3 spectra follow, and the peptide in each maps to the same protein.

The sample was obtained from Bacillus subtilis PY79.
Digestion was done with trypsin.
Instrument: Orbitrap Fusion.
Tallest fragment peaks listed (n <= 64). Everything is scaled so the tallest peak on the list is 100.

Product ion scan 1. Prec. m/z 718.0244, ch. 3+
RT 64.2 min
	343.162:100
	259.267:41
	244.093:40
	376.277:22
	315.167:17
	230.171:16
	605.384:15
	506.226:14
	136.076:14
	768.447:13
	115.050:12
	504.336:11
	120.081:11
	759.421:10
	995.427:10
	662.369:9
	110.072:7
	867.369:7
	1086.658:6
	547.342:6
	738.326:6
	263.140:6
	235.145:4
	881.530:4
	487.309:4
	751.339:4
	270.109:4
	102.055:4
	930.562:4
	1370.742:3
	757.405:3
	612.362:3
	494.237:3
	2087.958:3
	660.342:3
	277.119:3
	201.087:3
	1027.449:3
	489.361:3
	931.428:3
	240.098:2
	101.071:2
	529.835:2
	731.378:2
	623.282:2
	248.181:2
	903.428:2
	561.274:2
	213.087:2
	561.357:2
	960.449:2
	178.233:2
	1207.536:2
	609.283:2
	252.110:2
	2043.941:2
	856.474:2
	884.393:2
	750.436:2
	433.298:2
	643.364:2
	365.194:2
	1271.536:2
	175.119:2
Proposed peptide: M[Oxidation]PHNLEEQFEIYTQK[TMT6plex], probability 0.95
Fragment matches: y1+ = 376.277; y2+ = 504.336; y3+ = 605.384; y4+ = 768.447; y5+ = 881.530; b5+ = 609.283; b6+ = 738.326; b7+ = 867.369; b8+ = 995.427; b10+ = 1271.536; y2-NH3+ = 487.309; y4-H2O+ = 750.436; b8-CH4SO+ = 931.428; b10-CH4SO+ = 1207.536; int HNL = 365.194; int HNLE = 494.237; immonium Q = 101.071; immonium E = 102.055; immonium H = 110.072; immonium F = 120.081; immonium Y = 136.076; whole tag = 230.171

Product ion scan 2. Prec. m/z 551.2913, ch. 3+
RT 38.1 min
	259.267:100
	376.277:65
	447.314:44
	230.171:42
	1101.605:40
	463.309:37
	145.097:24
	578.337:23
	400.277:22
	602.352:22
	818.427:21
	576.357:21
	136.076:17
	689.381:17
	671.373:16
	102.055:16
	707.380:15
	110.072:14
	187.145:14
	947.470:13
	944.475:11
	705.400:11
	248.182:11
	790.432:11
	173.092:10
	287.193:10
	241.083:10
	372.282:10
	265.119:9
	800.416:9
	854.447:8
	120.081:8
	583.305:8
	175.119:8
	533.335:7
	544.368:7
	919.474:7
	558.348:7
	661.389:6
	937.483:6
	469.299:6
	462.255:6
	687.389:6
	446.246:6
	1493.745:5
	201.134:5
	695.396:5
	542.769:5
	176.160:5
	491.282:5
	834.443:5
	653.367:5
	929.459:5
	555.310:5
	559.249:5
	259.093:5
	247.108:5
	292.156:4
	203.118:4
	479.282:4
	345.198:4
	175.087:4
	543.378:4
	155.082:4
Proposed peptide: [TMT6plex]-GLW[Oxidation]SEEEEAK[TMT6plex], probability 0.90
Fragment matches: y1+ = 376.277; y2+ = 447.314; y3+ = 576.357; y4+ = 705.400; y5+ = 834.443; b1+ = 287.193; b2+ = 400.277; b3+ = 602.352; b4+ = 689.381; b5+ = 818.427; b6+ = 947.470; y3-H2O+ = 558.348; y4-H2O+ = 687.389; b4-H2O+ = 671.373; b5-H2O+ = 800.416; b6-H2O+ = 929.459; a2+ = 372.282; a4+ = 661.389; a5+ = 790.432; a6+ = 919.474; immonium E = 102.055; whole tag = 230.171

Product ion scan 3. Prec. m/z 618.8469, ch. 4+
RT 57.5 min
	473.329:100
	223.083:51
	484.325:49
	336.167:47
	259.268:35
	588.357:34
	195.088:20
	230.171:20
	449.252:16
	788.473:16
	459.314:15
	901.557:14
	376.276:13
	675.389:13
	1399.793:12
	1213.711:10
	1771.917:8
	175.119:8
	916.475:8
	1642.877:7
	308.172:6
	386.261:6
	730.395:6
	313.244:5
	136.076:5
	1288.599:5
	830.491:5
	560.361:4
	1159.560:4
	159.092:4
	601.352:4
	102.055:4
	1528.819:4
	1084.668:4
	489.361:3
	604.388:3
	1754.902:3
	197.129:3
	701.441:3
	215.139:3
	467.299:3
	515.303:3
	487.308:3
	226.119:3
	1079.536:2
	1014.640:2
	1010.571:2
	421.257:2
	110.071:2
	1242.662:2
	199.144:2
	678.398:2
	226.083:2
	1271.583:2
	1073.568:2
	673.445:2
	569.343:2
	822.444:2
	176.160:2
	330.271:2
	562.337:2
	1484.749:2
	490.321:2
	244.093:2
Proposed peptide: TK[TMT6plex]EIENEWEQK[TMT6plex]DPLVR, probability 0.99
Fragment matches: y1+ = 175.119; y4+ = 484.325; y7+ = 1084.668; y8+ = 1213.711; y9+ = 1399.793; y11+ = 1642.877; y12+ = 1771.917; b2+ = 459.314; b3+ = 588.357; b4+ = 701.441; b5+ = 830.491; b7+ = 1073.568; y4-NH3+ = 467.299; y12-NH3+ = 1754.902; a3+ = 560.361; a4+ = 673.445; int QK[TMT6plex]D = 601.352; int EQK[TMT6plex]D = 730.395; immonium E = 102.055; immonium W = 159.092; whole tag = 230.171

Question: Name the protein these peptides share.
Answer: Pyruvate dehydrogenase E1 component subunit alpha (pdhA, P21881).

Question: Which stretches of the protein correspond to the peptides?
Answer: TKEIENEWEQKDPLVR (286-301), GLWSEEEEAK (310-319), MPHNLEEQFEIYTQK (354-368).

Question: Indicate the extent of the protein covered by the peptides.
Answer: A total of 41 of 371 residues (11%).